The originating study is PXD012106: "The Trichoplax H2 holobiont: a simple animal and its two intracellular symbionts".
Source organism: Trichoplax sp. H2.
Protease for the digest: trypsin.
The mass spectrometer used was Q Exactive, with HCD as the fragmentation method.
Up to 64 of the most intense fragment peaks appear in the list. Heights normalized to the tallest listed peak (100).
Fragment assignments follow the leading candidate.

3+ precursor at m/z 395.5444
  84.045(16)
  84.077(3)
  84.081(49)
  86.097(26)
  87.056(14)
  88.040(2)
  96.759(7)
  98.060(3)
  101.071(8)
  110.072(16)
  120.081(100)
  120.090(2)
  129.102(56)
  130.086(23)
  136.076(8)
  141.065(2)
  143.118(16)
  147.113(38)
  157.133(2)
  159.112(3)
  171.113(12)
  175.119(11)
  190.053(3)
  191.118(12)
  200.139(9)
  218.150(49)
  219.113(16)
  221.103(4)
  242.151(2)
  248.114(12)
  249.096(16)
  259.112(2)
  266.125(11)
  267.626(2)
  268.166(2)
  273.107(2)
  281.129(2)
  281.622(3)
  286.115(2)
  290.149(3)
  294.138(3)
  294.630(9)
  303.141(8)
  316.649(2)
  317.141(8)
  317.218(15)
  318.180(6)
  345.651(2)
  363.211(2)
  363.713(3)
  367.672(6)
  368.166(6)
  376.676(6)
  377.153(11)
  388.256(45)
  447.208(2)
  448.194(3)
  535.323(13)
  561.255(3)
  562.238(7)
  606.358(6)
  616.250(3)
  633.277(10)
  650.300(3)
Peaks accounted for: 147.113: y1 +K; 218.150: y2 +A; 317.218: y3 +V; 159.112: y3++; 388.256: y4 +A; 535.323: y5 +F; 268.166: y5++; 606.358: y6 +A; 266.125: b2 +QH; 650.300: b6; 129.102: y1-H2O; 130.086: y1-NH3; 200.139: y2-H2O; 248.114: b2-H2O; 249.096: b2-NH3; 377.153: b3-NH3; 447.208: b4-H2O; 448.194: b4-NH3; 561.255: b5-H2O; 562.238: b5-NH3; 281.129: b5-H2O++; 281.622: b5-NH3++; 633.277: b6-NH3; 316.649: b6-H2O++; 317.141: b6-NH3++; 101.071: a1; 143.118: int AV-CO; 171.113: int AV; 191.118: int AF-CO; 219.113: int AF; 242.151: int AVA; 290.149: int AFA; 318.180: int FAV; 84.045: immonium Q-NH3; 84.081: immonium K-NH3; 87.056: immonium N; 110.072: immonium H; 120.081: immonium F
Peptide call: QHQANAFAVAK
How sure: 0.99
Mods: none
Molecular formula: C52H81N17O15
Monoisotopic mass: 1183.6098 Da
Error: +1.3 ppm
Explained intensity: 83%
Cleavages seen: 7 of 10
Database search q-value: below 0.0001
Observed mass: 1183.611 Da